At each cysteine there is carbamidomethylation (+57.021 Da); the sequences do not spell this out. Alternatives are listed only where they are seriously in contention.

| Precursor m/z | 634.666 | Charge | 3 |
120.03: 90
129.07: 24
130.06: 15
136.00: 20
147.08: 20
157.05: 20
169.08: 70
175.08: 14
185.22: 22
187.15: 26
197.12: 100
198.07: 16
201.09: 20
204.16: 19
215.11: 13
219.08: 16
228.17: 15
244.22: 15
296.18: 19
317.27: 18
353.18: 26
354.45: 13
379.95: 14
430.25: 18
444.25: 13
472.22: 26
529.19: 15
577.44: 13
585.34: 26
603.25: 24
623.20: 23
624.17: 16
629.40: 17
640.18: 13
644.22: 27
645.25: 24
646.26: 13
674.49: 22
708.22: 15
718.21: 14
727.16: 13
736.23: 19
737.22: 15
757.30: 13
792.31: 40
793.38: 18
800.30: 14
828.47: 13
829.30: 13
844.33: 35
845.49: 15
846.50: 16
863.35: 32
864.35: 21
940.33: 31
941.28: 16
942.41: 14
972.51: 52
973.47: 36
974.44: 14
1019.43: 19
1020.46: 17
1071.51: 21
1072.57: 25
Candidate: ENHGANIFGVAFNTLLGK
Estimated probability: 99%
Mods: none
Calculated mass: 1900.9795 Da
Share of listed intensity explained: 30%
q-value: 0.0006
Taxon: Drosophila melanogaster
Observed mass: 1900.976 Da
Residues the ladder does not order: E1-N6, N13-T14
Peaks accounted for: 120.03 imm. F; 792.31 y7; 863.35 y8; 940.33 b9; 645.25 y6; 623.20 b6; 864.35 y8 M+1; 147.08 y1; 1019.43 y10; 736.23 b7; 204.16 y2; 430.25 y4; 629.40 b12++; 941.28 b9 M+1; 708.22 a7; 718.21 b7-H2O; 646.26 y6 M+1; 640.18 y12++

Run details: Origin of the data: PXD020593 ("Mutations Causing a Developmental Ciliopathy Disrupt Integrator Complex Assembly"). Species listed for the study: Drosophila melanogaster and Homo sapiens. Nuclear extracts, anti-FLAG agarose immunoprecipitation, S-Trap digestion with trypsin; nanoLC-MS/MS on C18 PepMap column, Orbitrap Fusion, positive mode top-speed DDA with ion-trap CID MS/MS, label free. enzyme=trypsin. Run on Orbitrap Fusion. Fragment m/z values are accurate only to about 0.5.